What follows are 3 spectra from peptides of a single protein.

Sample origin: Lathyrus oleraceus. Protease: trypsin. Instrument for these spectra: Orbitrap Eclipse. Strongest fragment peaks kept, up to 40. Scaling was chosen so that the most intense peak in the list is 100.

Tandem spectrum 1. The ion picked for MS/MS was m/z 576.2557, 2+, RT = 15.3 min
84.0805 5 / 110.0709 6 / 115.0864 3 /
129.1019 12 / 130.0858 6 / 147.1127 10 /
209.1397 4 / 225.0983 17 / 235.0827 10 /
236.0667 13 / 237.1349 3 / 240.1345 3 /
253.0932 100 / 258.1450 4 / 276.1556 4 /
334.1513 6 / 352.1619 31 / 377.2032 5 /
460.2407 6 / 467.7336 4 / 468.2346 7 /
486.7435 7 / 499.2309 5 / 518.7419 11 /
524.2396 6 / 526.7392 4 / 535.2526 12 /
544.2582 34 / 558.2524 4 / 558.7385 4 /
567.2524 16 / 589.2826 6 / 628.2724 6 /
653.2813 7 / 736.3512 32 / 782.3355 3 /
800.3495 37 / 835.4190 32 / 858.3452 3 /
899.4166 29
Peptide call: DHVFEM(+15.99)TEK
Probability correct: 99%
Lower-ranked matches: none found
Peak assignments: 147.1127 -> y1+, 276.1556 -> y2+, 377.2032 -> y3+, 524.2396 -> y4+, 653.2813 -> y5+, 800.3495 -> y6+, 899.4166 -> y7+, 518.7419 -> y8++, 253.0932 -> b2+, 352.1619 -> b3+, 499.2309 -> b4+, 628.2724 -> b5+, 129.1019 -> y1-H2O+, 130.0858 -> y1-NH3+, 258.1450 -> y2-H2O+, 460.2407 -> y4-CH4SO+, 589.2826 -> y5-CH4SO+, 736.3512 -> y6-CH4SO+, 782.3355 -> y6-H2O+, 835.4190 -> y7-CH4SO+, 486.7435 -> y8-CH4SO++, 235.0827 -> b2-H2O+, 334.1513 -> b3-H2O+, 858.3452 -> b7-H2O+, 225.0983 -> a2+, 544.2582 -> parent-CH4SO++, 567.2524 -> parent-H2O++, 209.1397 -> int HV-CO, 237.1349 -> int HV, 84.0805 -> K-NH3 immonium, 110.0709 -> H immonium

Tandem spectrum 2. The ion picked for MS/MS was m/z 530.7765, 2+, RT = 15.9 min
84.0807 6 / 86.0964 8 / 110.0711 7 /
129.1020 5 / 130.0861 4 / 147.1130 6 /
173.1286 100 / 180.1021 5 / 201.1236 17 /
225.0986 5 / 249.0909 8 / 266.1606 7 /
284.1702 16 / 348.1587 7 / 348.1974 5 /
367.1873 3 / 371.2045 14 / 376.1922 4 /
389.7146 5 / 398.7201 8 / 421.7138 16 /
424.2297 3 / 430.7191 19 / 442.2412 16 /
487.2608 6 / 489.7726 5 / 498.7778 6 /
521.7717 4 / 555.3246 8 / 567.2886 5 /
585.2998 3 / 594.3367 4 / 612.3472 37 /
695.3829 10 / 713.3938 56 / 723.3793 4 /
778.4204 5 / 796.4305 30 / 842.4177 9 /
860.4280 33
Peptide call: SLM(+15.99)TGLASHK
Probability correct: 99%
Lower-ranked matches: none found
Peak assignments: 147.1130 -> y1+, 284.1702 -> y2+, 371.2045 -> y3+, 442.2412 -> y4+, 555.3246 -> y5+, 612.3472 -> y6+, 713.3938 -> y7+, 860.4280 -> y8+, 430.7191 -> y8++, 487.2608 -> y9++, 201.1236 -> b2+, 348.1587 -> b3+, 129.1020 -> y1-H2O+, 130.0861 -> y1-NH3+, 266.1606 -> y2-H2O+, 424.2297 -> y4-H2O+, 594.3367 -> y6-H2O+, 695.3829 -> y7-H2O+, 348.1974 -> y7-H2O++, 796.4305 -> y8-CH4SO+, 842.4177 -> y8-H2O+, 398.7201 -> y8-CH4SO++, 421.7138 -> y8-H2O++, 173.1286 -> a2+, 498.7778 -> parent-CH4SO++, 521.7717 -> parent-H2O++, 225.0986 -> int SH, 249.0909 -> int M(+15.99)T, 84.0807 -> K-NH3 immonium, 86.0964 -> L/I immonium, 110.0711 -> H immonium

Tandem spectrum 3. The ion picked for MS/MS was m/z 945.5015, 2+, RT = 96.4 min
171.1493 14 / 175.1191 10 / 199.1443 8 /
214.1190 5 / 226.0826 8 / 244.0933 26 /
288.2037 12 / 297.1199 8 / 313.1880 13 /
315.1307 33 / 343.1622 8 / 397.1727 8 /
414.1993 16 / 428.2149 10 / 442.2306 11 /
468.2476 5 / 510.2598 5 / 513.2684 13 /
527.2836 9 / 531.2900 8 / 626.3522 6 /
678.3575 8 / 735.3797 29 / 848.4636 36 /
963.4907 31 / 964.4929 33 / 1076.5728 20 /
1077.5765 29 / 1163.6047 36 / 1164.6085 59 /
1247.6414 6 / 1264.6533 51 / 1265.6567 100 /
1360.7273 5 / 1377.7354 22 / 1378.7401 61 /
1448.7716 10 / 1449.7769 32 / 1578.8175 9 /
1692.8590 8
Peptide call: VVNEALTSLDLGFNEIR
Probability correct: 99%
Lower-ranked matches: none found
Peak assignments: 175.1191 -> y1+, 288.2037 -> y2+, 531.2900 -> y4+, 678.3575 -> y5+, 735.3797 -> y6+, 848.4636 -> y7+, 963.4907 -> y8+, 1076.5728 -> y9+, 1163.6047 -> y10+, 1264.6533 -> y11+, 1377.7354 -> y12+, 1448.7716 -> y13+, 199.1443 -> b2+, 313.1880 -> b3+, 442.2306 -> b4+, 513.2684 -> b5+, 626.3522 -> b6+, 171.1493 -> a2+, 214.1190 -> int VN, 226.0826 -> int NE-H2O, 244.0933 -> int NE, 297.1199 -> int NEA-H2O, 315.1307 -> int NEA, 343.1622 -> int VNE, 414.1993 -> int VNEA, 428.2149 -> int NEAL, 964.4929 -> y8+ M+1

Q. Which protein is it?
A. Protein NLRC3 (KIW84_023345, A0A9D4YDX6, Pisum sativum).

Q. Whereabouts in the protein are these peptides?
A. SLMTGLASHK (361-370), VVNEALTSLDLGFNEIR (537-553), DHVFEMTEK (595-603).

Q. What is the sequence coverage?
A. 36 of 609 residues, which is 6%.